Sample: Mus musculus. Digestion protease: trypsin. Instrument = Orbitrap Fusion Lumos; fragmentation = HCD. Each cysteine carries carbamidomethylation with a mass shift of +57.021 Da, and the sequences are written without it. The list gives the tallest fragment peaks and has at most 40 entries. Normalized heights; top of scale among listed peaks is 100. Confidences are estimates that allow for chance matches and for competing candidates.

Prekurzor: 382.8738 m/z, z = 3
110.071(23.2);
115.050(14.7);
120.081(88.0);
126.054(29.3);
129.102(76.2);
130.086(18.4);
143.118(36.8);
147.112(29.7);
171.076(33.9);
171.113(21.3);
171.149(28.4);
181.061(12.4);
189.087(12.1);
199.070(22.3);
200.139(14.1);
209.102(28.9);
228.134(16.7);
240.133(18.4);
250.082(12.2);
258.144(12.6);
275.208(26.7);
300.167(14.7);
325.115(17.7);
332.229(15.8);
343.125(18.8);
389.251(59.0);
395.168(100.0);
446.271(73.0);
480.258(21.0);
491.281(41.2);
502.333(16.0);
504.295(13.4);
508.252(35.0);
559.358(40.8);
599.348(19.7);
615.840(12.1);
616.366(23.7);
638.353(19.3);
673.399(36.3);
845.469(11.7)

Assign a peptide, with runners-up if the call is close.
ESSGLNLGK(+114.04)K
Match confidence: confident, 99%

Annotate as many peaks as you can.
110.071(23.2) none;
115.050(14.7) none;
120.081(88.0) none;
126.054(29.3) none;
129.102(76.2) y1-H2O+;
130.086(18.4) y1-NH3+;
143.118(36.8) none;
147.112(29.7) y1+;
171.076(33.9) none;
171.113(21.3) none;
171.149(28.4) none;
181.061(12.4) none;
189.087(12.1) a2+;
199.070(22.3) b2-H2O+;
200.139(14.1) none;
209.102(28.9) none;
228.134(16.7) none;
240.133(18.4) int. SGL-H2O;
250.082(12.2) none;
258.144(12.6) int. SGL;
275.208(26.7) none;
300.167(14.7) none;
325.115(17.7) none;
332.229(15.8) none;
343.125(18.8) b4-H2O+;
389.251(59.0) y2+;
395.168(100.0) none;
446.271(73.0) y3+;
480.258(21.0) none;
491.281(41.2) none;
502.333(16.0) none;
504.295(13.4) none;
508.252(35.0) none;
559.358(40.8) y4+;
599.348(19.7) none;
615.840(12.1) none;
616.366(23.7) none;
638.353(19.3) none;
673.399(36.3) y5+;
845.469(11.7) none
Likely co-fragmented peptide: HAADIFSEKK [z=3] - 209.102 is b2+; 275.208 is y2+; 395.168 is b4+; 491.281 is y4+; 508.252 is b5+; 638.353 is y5+